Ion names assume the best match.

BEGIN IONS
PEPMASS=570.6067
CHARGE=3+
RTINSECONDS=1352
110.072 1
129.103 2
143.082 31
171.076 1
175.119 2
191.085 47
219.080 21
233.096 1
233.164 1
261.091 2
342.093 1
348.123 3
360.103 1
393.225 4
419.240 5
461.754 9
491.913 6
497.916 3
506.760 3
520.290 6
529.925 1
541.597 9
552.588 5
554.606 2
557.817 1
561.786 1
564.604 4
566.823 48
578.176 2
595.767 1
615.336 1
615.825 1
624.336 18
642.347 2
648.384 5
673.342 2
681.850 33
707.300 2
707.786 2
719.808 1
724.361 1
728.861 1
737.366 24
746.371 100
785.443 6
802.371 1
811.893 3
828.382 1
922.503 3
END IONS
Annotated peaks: [(175.119, "y1"), (419.240, "y3"), (520.290, "y4"), (648.384, "y5"), (785.443, "y6"), (393.225, "y6++"), (922.503, "y7"), (461.754, "y7++"), (566.823, "y9++"), (624.336, "y10++"), (681.850, "y11++"), (746.371, "y12++"), (497.916, "y12+++"), (811.893, "y13++"), (541.597, "y13+++"), (219.080, "b2"), (348.123, "b3"), (578.176, "b5"), (595.767, "b10++"), (557.817, "y9-H2O++"), (615.336, "y10-H2O++"), (615.825, "y10-NH3++"), (673.342, "y11-NH3++"), (737.366, "y12-H2O++"), (191.085, "a2"), (564.604, "precursor-H2O+++"), (233.096, "ME-CO internal"), (261.091, "ME internal"), (342.093, "EDD-H2O internal"), (360.103, "EDD internal"), (110.072, "immonium H")]
Best hit: SMEDDPIHHKTPFR (0.99)
Mods: none
Formula: C74H112N22O23S
Calculated mass: 1708.7991 Da
Precursor error: -0.5 ppm
Share of listed intensity explained: 85%
Backbone bonds with an ion: 11 of 13

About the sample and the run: MS/MS fragmentation: HCD. Origin: chemical peptide synthesis.